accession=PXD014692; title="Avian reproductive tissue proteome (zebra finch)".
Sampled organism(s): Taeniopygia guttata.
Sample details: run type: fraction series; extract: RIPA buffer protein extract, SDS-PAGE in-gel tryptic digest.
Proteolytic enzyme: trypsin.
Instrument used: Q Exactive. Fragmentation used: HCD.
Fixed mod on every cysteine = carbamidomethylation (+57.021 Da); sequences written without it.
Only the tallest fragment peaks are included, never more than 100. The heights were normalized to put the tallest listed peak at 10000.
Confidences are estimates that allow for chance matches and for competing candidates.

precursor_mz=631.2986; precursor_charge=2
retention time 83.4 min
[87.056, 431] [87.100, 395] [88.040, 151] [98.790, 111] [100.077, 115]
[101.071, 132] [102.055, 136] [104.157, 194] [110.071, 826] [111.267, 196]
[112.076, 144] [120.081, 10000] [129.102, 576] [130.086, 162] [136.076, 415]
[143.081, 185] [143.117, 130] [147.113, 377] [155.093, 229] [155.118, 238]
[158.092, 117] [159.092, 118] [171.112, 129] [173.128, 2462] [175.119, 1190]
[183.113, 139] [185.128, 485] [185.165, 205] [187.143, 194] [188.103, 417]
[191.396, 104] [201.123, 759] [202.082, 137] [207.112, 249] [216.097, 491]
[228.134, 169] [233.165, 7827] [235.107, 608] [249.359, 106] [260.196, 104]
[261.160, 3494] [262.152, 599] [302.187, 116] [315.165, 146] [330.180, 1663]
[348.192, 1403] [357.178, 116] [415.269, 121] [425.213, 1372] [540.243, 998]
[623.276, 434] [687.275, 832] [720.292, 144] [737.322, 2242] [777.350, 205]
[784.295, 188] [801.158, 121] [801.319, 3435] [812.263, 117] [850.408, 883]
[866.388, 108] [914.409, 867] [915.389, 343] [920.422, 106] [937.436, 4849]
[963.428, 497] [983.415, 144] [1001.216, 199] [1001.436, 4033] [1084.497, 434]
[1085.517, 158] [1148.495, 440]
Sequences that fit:
1. LFSINM(ox)DYSR - near certain
Mass error: +1.4 ppm
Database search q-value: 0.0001
Fragment annotation: 87.056 is imm N | 88.040 is imm D | 120.081 is imm F | 136.076 is imm Y | 158.092 is y1-NH3 | 173.128 is int(SI-CO) | 175.119 is y1 | 183.113 is int(SI-H2O) | 201.123 is int(SI) | 207.112 is int(FS-CO) | 228.134 is int(IN) | 233.165 is a2 | 235.107 is int(FS) | 261.160 is b2 | 262.152 is y2 | 315.165 is int(SIN) | 330.180 is b3-H2O | 348.192 is b3 | 425.213 is y3 | 540.243 is y4 | 623.276 is y5-CH4SO | 687.275 is y5 | 737.322 is y6-CH4SO | 784.295 is y6-NH3 | 801.319 is y6 | 850.408 is y7-CH4SO | 914.409 is y7 | 937.436 is y8-CH4SO | 983.415 is b8-NH3 | 1001.436 is y8 | 1148.495 is y9